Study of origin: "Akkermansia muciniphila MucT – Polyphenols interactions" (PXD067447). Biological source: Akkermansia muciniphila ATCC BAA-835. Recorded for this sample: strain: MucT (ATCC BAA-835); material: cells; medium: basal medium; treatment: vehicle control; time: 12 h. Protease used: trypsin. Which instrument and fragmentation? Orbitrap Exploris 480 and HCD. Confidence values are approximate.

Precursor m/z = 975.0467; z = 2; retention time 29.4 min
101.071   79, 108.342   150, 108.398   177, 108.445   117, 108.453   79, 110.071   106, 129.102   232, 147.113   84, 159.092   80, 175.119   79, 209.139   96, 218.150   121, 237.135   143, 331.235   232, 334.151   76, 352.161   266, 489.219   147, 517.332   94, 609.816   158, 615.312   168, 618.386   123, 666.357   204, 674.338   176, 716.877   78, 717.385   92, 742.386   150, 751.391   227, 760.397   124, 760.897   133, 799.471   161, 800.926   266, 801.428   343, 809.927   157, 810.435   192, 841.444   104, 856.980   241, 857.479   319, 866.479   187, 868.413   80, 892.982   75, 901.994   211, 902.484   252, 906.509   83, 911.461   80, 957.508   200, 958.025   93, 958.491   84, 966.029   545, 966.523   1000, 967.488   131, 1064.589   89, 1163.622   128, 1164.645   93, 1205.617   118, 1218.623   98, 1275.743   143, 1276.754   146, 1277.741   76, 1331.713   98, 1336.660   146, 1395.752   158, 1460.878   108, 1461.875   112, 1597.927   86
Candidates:
- HVDHGKTSLTAAITSVLAK (confident, 99%)
Formula: C85H145N25O27 | Theoretical neutral mass: 1948.0742 Da | Precursor error: +2.4 ppm | Bonds covered: 12 of 18 | Species: Akkermansia muciniphila | Termini: one end was not made by the enzyme | Order not fixed by the main ion series: G5-K6, T7-A12
Fragment annotation:
966.523	prec-NH3^2+
966.029	prec-H2O^2+
801.428	b16-NH3^2+
857.479	b17-H2O^2+
352.161	b3
800.926	b16-H2O^2+
856.980	y17^2+
331.235	y3
129.102	y1-H2O
751.391	b15-H2O^2+
901.994	b18^2+
666.357	b13^2+
810.435	b16^2+ M+1
866.479	b17^2+
674.338	b6
799.471	y16^2+
609.816	b12^2+
809.927	b16^2+
489.219	b4
1276.754	y13 M+1
1275.743	y13
237.135	b2
760.897	b15^2+ M+1
760.397	b15^2+
618.386	y6
218.150	y2
1461.875	y15 M+1
1460.878	y15
110.071	immonium H
1218.623	b12
1331.713	b13
209.139	a2
517.332	y5
717.385	b14^2+ M+1
1597.927	y16
147.113	y1
906.509	y18^2+
716.877	b14^2+
334.151	b3-H2O
892.982	b18-H2O^2+